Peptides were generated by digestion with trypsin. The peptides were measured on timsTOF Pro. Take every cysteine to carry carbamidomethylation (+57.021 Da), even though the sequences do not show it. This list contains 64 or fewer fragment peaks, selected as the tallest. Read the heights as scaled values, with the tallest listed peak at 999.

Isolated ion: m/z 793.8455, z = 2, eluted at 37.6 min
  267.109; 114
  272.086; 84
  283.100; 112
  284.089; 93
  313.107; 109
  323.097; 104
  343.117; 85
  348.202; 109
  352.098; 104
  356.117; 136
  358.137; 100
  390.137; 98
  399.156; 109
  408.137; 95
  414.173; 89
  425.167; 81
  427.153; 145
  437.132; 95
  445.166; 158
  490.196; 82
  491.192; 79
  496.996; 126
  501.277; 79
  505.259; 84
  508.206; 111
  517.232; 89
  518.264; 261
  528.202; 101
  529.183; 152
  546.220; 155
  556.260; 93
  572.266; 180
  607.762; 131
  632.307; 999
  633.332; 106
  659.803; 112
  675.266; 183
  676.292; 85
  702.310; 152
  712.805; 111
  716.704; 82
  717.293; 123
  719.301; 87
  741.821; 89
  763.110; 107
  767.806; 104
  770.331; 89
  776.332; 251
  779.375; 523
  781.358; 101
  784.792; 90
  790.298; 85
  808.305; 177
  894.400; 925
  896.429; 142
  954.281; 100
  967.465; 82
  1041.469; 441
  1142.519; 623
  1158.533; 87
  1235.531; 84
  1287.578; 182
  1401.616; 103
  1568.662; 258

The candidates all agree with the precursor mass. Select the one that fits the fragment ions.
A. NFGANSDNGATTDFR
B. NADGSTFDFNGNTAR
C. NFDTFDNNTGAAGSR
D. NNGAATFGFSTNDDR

Answer: B, NADGSTFDFNGNTAR. Counting the matched b and y ions gives 0 for A, 10 for B, 1 for C and 1 for D.

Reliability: 0.99
Marked peaks: 518.264 -> y5 | 632.307 -> y6 | 779.375 -> y7 | 894.400 -> y8 | 1041.469 -> y9 | 1142.519 -> y10 | 358.137 -> b4 | 445.166 -> b5 | 546.220 -> b6 | 808.305 -> b8 | 283.100 -> b3-H2O | 284.089 -> b3-NH3 | 427.153 -> b5-H2O | 528.202 -> b6-H2O | 529.183 -> b6-NH3 | 675.266 -> b7-H2O | 790.298 -> b8-H2O